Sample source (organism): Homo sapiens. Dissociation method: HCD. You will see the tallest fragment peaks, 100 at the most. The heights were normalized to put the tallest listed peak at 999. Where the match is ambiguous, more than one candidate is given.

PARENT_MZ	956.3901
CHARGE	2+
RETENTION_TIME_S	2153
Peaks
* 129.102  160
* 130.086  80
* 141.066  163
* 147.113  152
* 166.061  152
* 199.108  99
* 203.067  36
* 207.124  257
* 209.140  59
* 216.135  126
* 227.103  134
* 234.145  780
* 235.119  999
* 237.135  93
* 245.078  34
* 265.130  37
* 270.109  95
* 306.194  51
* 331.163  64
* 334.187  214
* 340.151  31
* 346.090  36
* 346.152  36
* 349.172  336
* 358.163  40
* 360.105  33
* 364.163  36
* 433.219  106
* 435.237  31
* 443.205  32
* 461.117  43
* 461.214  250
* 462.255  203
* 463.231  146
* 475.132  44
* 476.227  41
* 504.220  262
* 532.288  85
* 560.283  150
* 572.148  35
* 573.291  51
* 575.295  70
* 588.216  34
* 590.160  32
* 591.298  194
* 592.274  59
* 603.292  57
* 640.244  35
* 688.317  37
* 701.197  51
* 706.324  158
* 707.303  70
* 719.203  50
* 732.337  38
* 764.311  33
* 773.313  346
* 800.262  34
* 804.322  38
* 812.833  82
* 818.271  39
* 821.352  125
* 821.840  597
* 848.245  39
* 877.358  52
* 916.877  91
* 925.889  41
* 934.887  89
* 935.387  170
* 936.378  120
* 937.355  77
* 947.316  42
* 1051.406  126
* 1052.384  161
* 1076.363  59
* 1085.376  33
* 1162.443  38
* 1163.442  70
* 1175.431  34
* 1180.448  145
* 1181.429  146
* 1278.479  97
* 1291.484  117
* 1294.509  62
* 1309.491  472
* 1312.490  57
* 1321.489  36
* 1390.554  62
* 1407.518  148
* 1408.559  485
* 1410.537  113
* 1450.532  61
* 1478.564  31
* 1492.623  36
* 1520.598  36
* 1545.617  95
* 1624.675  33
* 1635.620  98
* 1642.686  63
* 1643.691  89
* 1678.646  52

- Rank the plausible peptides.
  1. [Carbamyl]-PEPHVEEDDDDELDSK: 0.99

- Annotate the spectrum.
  [(129.102, "y1-H2O"), (130.086, "y1-NH3"), (141.066, "b1"), (147.113, "y1"), (199.108, "internal EP-CO"), (203.067, "internal DS"), (207.124, "internal PH-CO"), (209.140, "internal HV-CO"), (216.135, "y2-H2O"), (227.103, "internal EP"), (234.145, "y2"), (235.119, "internal PH"), (237.135, "internal HV"), (245.078, "internal ED"), (270.109, "b2"), (331.163, "y3-H2O"), (334.187, "internal PHV"), (340.151, "internal VEE-H2O"), (346.090, "internal DDD"), (346.152, "internal EPH-H2O"), (349.172, "y3"), (358.163, "internal VEE"), (360.105, "internal EDD"), (364.163, "internal EPH"), (461.117, "internal DDDD"), (462.255, "y4"), (463.231, "internal EPHV"), (475.132, "internal EDDD"), (476.227, "a4"), (504.220, "b4"), (573.291, "y5-H2O"), (575.295, "a5"), (591.298, "y5"), (592.274, "internal PHVEE"), (603.292, "b5"), (688.317, "y6-H2O"), (706.324, "y6"), (707.303, "internal PHVEED"), (732.337, "b6"), (764.311, "y13-H2O(2+)"), (773.313, "y13(2+)"), (804.322, "y7-NH3"), (812.833, "y14-H2O(2+)"), (821.352, "y7"), (821.840, "y14(2+)"), (877.358, "y15-H2O(2+)"), (936.378, "y8"), (1051.406, "y9"), (1162.443, "y10-H2O"), (1180.448, "y10"), (1291.484, "y11-H2O"), (1309.491, "y11"), (1321.489, "b11"), (1390.554, "y12-H2O"), (1408.559, "y12"), (1450.532, "b12"), (1545.617, "y13"), (1624.675, "y14-H2O"), (1642.686, "y14"), (1643.691, "y14 isotope"), (1678.646, "b14")]